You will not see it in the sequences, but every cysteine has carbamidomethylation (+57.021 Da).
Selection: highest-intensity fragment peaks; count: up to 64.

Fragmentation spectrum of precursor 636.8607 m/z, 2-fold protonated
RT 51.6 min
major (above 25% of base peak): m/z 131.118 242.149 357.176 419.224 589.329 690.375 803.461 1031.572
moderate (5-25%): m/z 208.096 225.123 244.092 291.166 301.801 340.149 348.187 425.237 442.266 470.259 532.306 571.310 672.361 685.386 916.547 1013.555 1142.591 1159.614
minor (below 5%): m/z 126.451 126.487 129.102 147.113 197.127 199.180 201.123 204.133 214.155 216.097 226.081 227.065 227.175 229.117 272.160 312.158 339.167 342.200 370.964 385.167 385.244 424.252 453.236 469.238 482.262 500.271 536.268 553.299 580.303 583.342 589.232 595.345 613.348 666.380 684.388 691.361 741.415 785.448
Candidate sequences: {"GLADLITKADAGK": "fair, 70%", "GLDALITKADAGK": "speculative, 5%", "something else": "speculative, 25%"}
Two adjacent residues could be the other way round.
Measured neutral mass: 1271.707 Da
Fragment matches, assuming the first: y10 (1031.57), y7 (690.38), b4 (357.18), y8 (803.46), b3 (242.15), y6 (589.33), y9 (916.55), int(DAG) (244.09), b5 (470.26), b9^2 (442.27), y7-H2O (672.36), y10-H2O (1013.56), a3 (214.16), int(DLI) (342.20), y2 (204.13), int(DL) (229.12), b7 (684.39), int(DL-CO) (201.12), y1-H2O (129.10), int(LI-CO) (199.18), y8-H2O (785.45), b6 (583.34), int(LI) (227.18), b7-H2O (666.38), b4-H2O (339.17), y1 (147.11)

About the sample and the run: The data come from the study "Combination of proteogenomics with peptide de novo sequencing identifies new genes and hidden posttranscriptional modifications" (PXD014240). Sampled organism(s): Sordaria macrospora. Sample details: strain: R19027 (wild type); genotype: wild type; genome: PRJNA391581; material: mycelium; time: 7 days; medium: BMM liquid medium; method: trypsin digestion, pH 8. Digestion protease: trypsin.